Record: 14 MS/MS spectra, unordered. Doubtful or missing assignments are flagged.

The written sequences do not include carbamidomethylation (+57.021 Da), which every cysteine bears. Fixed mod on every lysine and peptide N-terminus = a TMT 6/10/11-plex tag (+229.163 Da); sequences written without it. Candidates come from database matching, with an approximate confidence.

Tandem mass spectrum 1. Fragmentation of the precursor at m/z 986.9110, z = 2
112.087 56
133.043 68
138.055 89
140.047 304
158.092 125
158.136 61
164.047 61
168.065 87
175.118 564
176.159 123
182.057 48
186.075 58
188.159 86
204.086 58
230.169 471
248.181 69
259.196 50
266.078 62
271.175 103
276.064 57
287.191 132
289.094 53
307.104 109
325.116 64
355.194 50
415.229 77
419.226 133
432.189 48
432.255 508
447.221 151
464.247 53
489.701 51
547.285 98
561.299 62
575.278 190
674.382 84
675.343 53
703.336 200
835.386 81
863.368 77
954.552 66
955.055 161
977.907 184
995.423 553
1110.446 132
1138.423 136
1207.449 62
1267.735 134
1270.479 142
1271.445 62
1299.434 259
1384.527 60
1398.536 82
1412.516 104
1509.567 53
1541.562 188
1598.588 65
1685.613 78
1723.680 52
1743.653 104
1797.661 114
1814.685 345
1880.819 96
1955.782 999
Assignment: none found

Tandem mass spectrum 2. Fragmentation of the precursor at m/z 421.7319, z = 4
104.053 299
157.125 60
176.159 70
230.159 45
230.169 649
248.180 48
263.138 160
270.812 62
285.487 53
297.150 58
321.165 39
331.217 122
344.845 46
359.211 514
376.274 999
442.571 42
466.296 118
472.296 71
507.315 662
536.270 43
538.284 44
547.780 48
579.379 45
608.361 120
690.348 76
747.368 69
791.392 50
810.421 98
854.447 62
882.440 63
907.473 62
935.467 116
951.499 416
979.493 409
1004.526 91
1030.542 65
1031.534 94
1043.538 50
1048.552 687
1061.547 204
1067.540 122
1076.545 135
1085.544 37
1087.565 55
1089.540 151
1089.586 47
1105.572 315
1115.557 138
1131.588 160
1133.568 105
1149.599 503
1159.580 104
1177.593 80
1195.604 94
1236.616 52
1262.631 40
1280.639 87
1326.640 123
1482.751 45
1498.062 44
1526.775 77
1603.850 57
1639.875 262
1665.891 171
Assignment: no peptide assigned

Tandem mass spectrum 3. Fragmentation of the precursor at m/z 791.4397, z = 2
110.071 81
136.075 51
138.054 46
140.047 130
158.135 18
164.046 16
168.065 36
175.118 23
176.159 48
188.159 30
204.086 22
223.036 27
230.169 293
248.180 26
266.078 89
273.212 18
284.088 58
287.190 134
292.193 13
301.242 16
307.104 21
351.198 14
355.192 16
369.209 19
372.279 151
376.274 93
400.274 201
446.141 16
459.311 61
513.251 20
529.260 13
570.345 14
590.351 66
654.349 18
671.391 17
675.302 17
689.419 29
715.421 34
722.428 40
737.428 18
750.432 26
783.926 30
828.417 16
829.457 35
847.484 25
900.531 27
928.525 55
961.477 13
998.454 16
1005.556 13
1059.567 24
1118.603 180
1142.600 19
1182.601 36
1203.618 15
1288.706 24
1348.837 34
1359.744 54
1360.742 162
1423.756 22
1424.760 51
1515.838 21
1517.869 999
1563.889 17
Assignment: GLP(+15.99)GTSAVMM(+15.99)K
Assignment confidence: 70%
Identified fragments: 230.169 cleaved tag; 400.274 b2; 1118.603 y9-CH4SO; 372.279 a2; 287.190 b1; 376.274 y1; 590.351 y3-CH4SO; 459.311 y2-CH4SO; 928.525 b8; 1182.601 y9; 829.457 b7; 689.419 y4-CH4SO; 900.531 a8; 847.484 y6-CH4SO; 1059.567 b9; 1142.600 b10-CH4SO; 654.349 y3; 671.391 b5; 570.345 b4; 1005.556 y8-CH4SO

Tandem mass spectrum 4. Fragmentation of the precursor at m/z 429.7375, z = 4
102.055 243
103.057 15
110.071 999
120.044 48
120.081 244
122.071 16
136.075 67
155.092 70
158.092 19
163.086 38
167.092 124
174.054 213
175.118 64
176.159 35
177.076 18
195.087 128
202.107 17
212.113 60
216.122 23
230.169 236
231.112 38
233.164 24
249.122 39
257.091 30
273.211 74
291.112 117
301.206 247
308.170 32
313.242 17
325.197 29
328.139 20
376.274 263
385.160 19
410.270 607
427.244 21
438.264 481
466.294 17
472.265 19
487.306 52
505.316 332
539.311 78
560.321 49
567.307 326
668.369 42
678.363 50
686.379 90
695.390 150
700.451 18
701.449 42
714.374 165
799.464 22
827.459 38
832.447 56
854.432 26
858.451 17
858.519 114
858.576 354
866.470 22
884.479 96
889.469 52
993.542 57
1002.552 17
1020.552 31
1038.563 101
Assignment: AHEFLGHW(+3.99)EK
Assignment confidence: 90%
Identified fragments: 110.071 Imm-H; 410.270 a2; 438.264 b2; 505.316 y2; 567.307 b3; 376.274 y1; 301.206 b1; 120.081 Imm-F; 102.055 Imm-E; 230.169 cleaved tag; 714.374 b4; 695.390 y3; 195.087 internal GH; 167.092 internal GH-CO; 884.479 b6; 686.379 a4; 539.311 a3; 273.211 a1; 832.447 y4; 889.469 y5; 487.306 y2-H2O; 678.363 y3-NH3; 827.459 b5; 308.170 internal LGH; 799.464 a5; 866.470 b6-H2O; 328.139 internal HW(+3.99); 385.160 internal GHW(+3.99); 1002.552 y6; 103.057 Imm-E M+1

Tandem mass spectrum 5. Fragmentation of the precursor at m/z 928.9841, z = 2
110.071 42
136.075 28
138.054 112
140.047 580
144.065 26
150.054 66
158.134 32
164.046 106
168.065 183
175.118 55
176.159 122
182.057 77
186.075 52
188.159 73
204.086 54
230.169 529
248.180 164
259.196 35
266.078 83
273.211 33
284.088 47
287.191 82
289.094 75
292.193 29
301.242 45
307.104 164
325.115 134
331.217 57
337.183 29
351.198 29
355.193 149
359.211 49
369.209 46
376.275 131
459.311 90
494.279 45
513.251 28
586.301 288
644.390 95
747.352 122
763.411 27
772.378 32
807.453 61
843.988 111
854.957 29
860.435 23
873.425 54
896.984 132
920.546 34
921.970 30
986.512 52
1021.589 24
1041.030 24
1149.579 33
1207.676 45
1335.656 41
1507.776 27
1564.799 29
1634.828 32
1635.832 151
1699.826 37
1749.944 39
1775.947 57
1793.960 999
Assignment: GPSDWTLYGQM(+15.99)K
Assignment confidence: 40%
Identified fragments: 230.169 cleaved tag; 586.301 b4; 896.984 parent-CH4SO++; 376.275 y1; 644.390 y4-CH4SO; 459.311 y2-CH4SO; 287.191 b1; 807.453 y5-CH4SO; 873.425 b6; 986.512 b7; 259.196 a1; 1149.579 b8; 772.378 b5; 136.075 Imm-Y; 1021.589 y7-CH4SO

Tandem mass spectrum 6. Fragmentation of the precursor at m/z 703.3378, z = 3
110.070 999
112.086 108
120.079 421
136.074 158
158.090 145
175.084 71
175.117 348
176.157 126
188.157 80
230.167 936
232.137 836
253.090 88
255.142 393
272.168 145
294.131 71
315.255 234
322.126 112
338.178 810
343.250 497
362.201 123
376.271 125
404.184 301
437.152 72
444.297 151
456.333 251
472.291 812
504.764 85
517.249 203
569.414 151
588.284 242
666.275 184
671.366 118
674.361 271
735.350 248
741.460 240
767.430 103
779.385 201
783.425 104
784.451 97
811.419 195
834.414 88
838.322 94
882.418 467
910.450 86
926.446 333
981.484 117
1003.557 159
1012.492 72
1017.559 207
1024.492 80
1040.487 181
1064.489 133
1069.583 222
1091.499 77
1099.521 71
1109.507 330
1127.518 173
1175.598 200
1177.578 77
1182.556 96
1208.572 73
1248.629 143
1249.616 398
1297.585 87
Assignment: IEW(+15.99)HDNSVFFAGGMPR
Assignment confidence: 75%
Identified fragments: 110.070 Imm-H; 230.167 cleaved tag; 472.291 b2; 343.250 b1; 882.418 y8; 120.079 Imm-F; 255.142 y2-NH3; 175.117 y1; 926.446 b5; 1109.507 b7-H2O; 674.361 b3; 735.350 y7; 588.284 y6; 315.255 a1; 517.249 y5; 811.419 b4; 1040.487 b6; 1127.518 b7; 444.297 a2; 272.168 y2; 158.090 y1-NH3; 981.484 y9; 112.086 Imm-R-NH3; 783.425 a4; 1182.556 y11; 253.090 internal HD; 1297.585 y12; 1208.572 b8-H2O; 1012.492 a6; 1099.521 a7

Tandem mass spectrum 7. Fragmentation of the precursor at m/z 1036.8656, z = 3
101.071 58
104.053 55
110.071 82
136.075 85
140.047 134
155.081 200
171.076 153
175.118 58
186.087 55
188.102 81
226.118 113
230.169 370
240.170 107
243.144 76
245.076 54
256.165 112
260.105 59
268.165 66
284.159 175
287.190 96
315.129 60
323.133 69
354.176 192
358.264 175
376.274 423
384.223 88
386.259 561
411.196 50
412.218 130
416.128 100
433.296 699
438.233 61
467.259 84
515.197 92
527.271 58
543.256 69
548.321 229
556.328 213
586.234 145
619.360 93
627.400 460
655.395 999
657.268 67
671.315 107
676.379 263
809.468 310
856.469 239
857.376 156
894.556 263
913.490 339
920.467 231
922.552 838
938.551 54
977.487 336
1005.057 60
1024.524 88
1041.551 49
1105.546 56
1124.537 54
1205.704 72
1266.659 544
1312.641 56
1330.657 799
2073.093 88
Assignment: GVP(+15.99)GVPGIP(+15.99)GLAGMQGEPGAQGPM(+15.99)GADGK
Assignment confidence: 50%
Alternatives: GVP(+15.99)GVPGIP(+15.99)GLAGMQGEPGAQGP(+15.99)MGADGK, 25%
Identified fragments for the leading candidate: 655.395 b5; 922.552 b8; 1330.657 y12; 433.296 y2; 386.259 b2; 1266.659 y12-CH4SO; 627.400 a5; 376.274 y1; 230.169 cleaved tag; 913.490 y8-CH4SO; 977.487 y8; 809.468 b7; 894.556 a8; 676.379 y5; 856.469 y7-CH4SO; 920.467 y7; 548.321 y3; 556.328 b4; 155.081 internal PG; 354.176 internal PGAQ; 284.159 internal GIP(+15.99); 358.264 a2; 171.076 internal P(+15.99)G; 412.218 internal P(+15.99)GLAG; 226.118 internal PGA; 287.190 b1; 619.360 y4; 1205.704 b11; 543.256 internal P(+15.99)GLAGM; 268.165 internal PGI; 438.233 internal PGIP(+15.99)G; 315.129 internal QGE; 260.105 internal MQ; 101.071 Imm-Q; 1312.641 y12-H2O; 1105.546 y9; 104.053 Imm-M; 186.087 internal QG; 411.196 internal PGAQG; 1041.551 y9-CH4SO

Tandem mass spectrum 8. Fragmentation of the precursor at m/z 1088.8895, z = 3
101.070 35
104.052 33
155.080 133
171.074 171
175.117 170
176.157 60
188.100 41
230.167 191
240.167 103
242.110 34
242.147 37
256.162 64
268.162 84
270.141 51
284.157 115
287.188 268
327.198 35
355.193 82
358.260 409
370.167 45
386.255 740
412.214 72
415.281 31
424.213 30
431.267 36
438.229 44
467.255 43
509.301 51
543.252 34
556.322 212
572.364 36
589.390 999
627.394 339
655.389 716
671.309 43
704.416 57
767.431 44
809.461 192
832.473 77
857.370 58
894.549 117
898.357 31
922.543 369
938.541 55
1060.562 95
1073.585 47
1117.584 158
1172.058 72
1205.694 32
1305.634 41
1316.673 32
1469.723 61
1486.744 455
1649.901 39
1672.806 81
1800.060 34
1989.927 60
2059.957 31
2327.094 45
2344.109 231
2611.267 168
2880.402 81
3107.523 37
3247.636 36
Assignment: GVP(+15.99)GVPGIP(+15.99)GLAGMQGEP(+15.99)GAQGPMGADGKR
Assignment confidence: 75%
Identified fragments: 589.390 y3; 386.255 b2; 655.389 b5; 1486.744 y13; 358.260 a2; 922.543 b8; 627.394 a5; 287.188 b1; 556.322 b4; 809.461 b7; 230.167 cleaved tag; 171.074 internal P(+15.99)G; 175.117 y1; 1117.584 y9; 155.080 internal PG; 894.549 a8; 284.157 internal GIP(+15.99); 1060.562 y8; 268.162 internal PGI; 355.193 internal P(+15.99)GLA; 1672.806 y15; 832.473 y6; 412.214 internal P(+15.99)GLAG; 1172.058 y22++; 1469.723 y13-NH3; 704.416 y4; 270.141 internal VP(+15.99)G; 370.167 internal P(+15.99)GAQ; 438.229 internal PGIP(+15.99)G; 1305.634 y25++; 242.147 internal GLA; 572.364 y3-NH3; 101.070 Imm-Q; 242.110 internal P(+15.99)GA; 543.252 internal P(+15.99)GLAGM; 104.052 Imm-M; 1205.694 b11; 1316.673 y11; 415.281 internal GK; 2059.957 y19; 424.213 internal P(+15.99)GVPG

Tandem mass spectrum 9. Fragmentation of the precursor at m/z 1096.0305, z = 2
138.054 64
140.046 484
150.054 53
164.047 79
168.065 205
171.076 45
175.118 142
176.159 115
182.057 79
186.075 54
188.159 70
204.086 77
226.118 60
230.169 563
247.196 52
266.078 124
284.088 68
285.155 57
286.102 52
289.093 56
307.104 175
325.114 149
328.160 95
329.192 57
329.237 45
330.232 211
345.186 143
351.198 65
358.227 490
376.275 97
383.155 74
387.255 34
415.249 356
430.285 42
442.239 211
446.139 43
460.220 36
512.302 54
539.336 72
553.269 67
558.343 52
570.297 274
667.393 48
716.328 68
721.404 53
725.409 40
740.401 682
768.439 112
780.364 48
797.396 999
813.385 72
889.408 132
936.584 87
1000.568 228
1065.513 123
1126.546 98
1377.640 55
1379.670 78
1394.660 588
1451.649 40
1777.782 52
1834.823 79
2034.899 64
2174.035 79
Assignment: QGPP(+15.99)GDPGNP(+15.99)GTDGLPGAP(+15.99)GR
Assignment confidence: 35%
Identified fragments: 797.396 b6; 740.401 y8; 1394.660 y15; 230.169 cleaved tag; 358.227 b1; 415.249 b2; 570.297 y6; 330.232 a1; 345.186 y3; 175.118 y1; 1065.513 b9; 1126.546 y12; 328.160 y3-NH3; 383.155 internal PP(+15.99)GD; 553.269 y6-NH3; 226.118 internal PGA; 1377.640 y15-NH3; 512.302 b3; 286.102 internal P(+15.99)GD; 780.364 b6-NH3; 171.076 internal P(+15.99)G; 1451.649 b13; 387.255 a2

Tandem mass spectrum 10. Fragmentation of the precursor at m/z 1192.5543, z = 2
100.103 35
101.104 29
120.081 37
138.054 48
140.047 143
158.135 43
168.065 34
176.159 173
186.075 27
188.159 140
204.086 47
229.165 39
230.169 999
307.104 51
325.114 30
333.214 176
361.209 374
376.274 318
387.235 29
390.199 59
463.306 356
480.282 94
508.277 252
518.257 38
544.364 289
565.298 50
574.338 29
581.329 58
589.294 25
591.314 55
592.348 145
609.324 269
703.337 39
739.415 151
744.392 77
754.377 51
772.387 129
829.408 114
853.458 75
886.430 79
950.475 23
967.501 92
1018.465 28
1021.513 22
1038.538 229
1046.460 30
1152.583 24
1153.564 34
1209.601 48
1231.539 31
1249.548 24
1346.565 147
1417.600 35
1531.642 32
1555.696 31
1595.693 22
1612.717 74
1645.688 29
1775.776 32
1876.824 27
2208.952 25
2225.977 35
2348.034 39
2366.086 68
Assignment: MFTYGGCQGN(+0.98)ANNFESK
Assignment confidence: 85%
Alternatives: MFTYGGCQ(+0.98)GNANNFESK, 10%
Identified fragments for the leading candidate: 230.169 cleaved tag; 361.209 b1; 463.306 y2; 376.274 y1; 609.324 b3; 508.277 b2; 1038.538 y7; 333.214 a1; 739.415 y4; 1346.565 b10; 592.348 y3; 772.387 b4; 829.408 b5; 480.282 a2; 967.501 y6; 886.430 b6; 744.392 a4; 853.458 y5; 1612.717 y13; 581.329 a3; 591.314 b3-H2O; 754.377 b4-H2O; 120.081 Imm-F; 1417.600 b11; 1153.564 y8; 1531.642 b12; 1775.776 y14; 1231.539 b9; 1555.696 y12; 1046.460 b7; 574.338 y3-H2O; 1645.688 b13; 1018.465 a7; 1876.824 y15; 950.475 y6-NH3; 1595.693 y13-NH3; 1021.513 y7-NH3

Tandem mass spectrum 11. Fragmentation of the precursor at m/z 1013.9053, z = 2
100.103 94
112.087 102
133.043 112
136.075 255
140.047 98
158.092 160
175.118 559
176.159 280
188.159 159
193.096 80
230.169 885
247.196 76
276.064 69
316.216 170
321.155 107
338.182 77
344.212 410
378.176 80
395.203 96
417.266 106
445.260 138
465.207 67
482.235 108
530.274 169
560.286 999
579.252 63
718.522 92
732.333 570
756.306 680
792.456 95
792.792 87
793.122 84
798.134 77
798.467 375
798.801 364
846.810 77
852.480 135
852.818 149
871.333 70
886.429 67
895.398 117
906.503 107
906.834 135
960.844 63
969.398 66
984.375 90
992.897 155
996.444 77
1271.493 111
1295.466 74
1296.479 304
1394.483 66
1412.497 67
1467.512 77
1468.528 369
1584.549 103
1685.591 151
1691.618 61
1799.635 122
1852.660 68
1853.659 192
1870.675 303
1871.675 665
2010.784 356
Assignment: NTN(+0.98)GDYTCDCNSGYR
Assignment confidence: 99%
Identified fragments: 560.286 b3; 230.169 cleaved tag; 756.306 y6; 732.333 b5; 175.118 y1; 344.212 b1; 136.075 Imm-Y; 316.216 a1; 158.092 y1-NH3; 445.260 b2; 895.398 b6; 133.043 Imm-C(cam); 1271.493 b9; 482.235 y4; 321.155 y2-NH3; 417.266 a2; 112.087 Imm-R-NH3; 395.203 y3; 378.176 y3-NH3; 996.444 b7; 338.182 y2; 1467.512 y12; 1295.466 y10; 871.333 y7; 276.064 internal CD; 465.207 y4-NH3; 579.252 y5-NH3

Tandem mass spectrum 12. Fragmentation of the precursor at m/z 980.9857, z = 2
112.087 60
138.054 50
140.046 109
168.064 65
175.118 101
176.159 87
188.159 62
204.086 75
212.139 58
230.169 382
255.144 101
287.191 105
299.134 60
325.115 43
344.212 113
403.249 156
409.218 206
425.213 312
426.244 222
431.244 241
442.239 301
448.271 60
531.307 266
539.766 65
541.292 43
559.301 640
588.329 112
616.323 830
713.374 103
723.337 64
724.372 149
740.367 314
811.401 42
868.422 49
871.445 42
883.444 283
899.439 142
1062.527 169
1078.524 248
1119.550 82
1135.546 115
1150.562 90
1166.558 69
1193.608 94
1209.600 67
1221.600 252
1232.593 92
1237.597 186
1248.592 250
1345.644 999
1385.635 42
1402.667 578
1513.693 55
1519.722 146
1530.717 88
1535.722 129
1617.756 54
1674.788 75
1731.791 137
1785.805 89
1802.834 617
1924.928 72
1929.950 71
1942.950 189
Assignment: GGSQGPP(+15.99)GPP(+15.99)GAP(+15.99)GQP(+15.99)GPR
Assignment confidence: 70%
Identified fragments: 1345.644 y14; 616.323 b5; 559.301 b4; 1402.667 y15; 230.169 cleaved tag; 740.367 y7; 425.213 y4-NH3; 442.239 y4; 883.444 b8; 531.307 a4; 1221.600 b12; 1248.592 y13; 1078.524 y11; 431.244 b3; 403.249 a3; 1519.722 b15; 1135.546 y12; 344.212 b2; 588.329 a5; 287.191 b1; 713.374 b6; 255.144 y2-NH3; 175.118 y1; 1193.608 a12; 1150.562 b11; 1530.717 y16; 1674.788 y18; 539.766 y11++; 723.337 y7-NH3; 112.087 Imm-R-NH3; 299.134 internal P(+15.99)GQ; 1513.693 y16-NH3; 1617.756 y17; 868.422 y9; 541.292 b4-H2O; 811.401 y8; 1385.635 y15-NH3

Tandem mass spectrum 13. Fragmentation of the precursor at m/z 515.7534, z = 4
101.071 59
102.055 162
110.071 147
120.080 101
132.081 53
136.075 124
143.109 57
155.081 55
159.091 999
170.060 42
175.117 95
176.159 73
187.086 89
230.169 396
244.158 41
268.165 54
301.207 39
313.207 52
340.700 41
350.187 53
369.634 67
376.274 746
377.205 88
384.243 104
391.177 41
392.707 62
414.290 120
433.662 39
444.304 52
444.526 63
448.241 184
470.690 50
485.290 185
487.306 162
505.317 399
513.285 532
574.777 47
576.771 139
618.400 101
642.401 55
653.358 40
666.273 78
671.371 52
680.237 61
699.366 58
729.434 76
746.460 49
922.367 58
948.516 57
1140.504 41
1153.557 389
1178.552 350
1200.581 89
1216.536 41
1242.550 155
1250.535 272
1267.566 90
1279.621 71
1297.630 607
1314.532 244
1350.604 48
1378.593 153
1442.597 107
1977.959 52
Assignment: M(+15.99)AEWPGLMDQLEK + a calcium ion in place of two protons (+37.947 Da) (site open)
Assignment confidence: 90%
Identified fragments: 159.091 Imm-W; 376.274 y1; 1297.630 y9; 513.285 b3-CH4SO; 505.317 y2; 230.169 cleaved tag; 1250.535 b9-CH4SO; 1314.532 b9; 448.241 b2; 102.055 Imm-E; 487.306 y2-H2O; 1378.593 b10-CH4SO; 1442.597 b10; 384.243 b2-CH4SO; 618.400 y3; 1200.581 y8; 377.205 b1; 729.434 y4-NH3; 1279.621 y9-H2O; 680.237 internal PGLMD(+37.95)Q; 101.071 Imm-Q; 699.366 b4-CH4SO; 155.081 internal PG; 268.165 internal PGL; 746.460 y4; 244.158 y2-H2O++

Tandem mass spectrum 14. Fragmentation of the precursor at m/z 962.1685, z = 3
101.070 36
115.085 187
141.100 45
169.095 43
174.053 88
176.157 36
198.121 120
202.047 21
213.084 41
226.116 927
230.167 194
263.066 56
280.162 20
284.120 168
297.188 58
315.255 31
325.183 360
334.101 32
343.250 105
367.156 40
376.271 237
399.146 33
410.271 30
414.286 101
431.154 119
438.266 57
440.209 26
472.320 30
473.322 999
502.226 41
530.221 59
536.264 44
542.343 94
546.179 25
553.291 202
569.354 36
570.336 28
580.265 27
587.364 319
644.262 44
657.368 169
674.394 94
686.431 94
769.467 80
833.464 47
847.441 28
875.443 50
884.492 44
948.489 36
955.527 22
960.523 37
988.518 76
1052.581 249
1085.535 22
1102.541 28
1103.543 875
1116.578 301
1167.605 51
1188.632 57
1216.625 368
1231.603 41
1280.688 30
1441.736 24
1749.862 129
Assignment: LAQDW(+31.99)LDIPQVLDPADM(+15.99)VNPK
Assignment confidence: 90%
Identified fragments: 473.322 y2; 226.116 internal PQ; 1103.543 b7; 1216.625 b8; 325.183 internal PQV; 587.364 y3; 1116.578 y8; 1052.581 y8-CH4SO; 376.271 y1; 553.291 internal PQVLD; 230.167 cleaved tag; 657.368 b4; 284.120 internal DPA; 198.121 internal PQ-CO; 431.154 internal PADM(+15.99); 343.250 b1; 414.286 b2; 542.343 b3; 686.431 y4; 769.467 y5-CH4SO; 988.518 b6; 530.221 internal PADM(+15.99)V; 1188.632 a8; 438.266 internal IPQV; 263.066 internal DM(+15.99); 1167.605 y9-CH4SO; 875.443 b5; 833.464 y5; 141.100 internal PA-CO; 644.262 internal PADM(+15.99)VN; 884.492 y6-CH4SO; 169.095 internal PA; 213.084 internal DP; 1231.603 y9; 960.523 a6; 101.070 Imm-Q; 569.354 y3-H2O; 948.489 y6; 399.146 internal DPAD; 334.101 internal DW(+31.99); 315.255 a1; 1280.688 y10-CH4SO; 570.336 y3-NH3; 847.441 a5; 1441.736 b10; 1085.535 b7-H2O; 955.527 y7-CH4SO

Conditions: The sample material stems from Nematostella vectensis. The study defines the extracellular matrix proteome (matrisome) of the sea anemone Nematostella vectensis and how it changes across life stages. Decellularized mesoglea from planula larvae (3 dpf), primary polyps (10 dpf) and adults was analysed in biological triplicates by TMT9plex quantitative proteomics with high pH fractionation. Digested with trypsin. MS instrument: Q Exactive.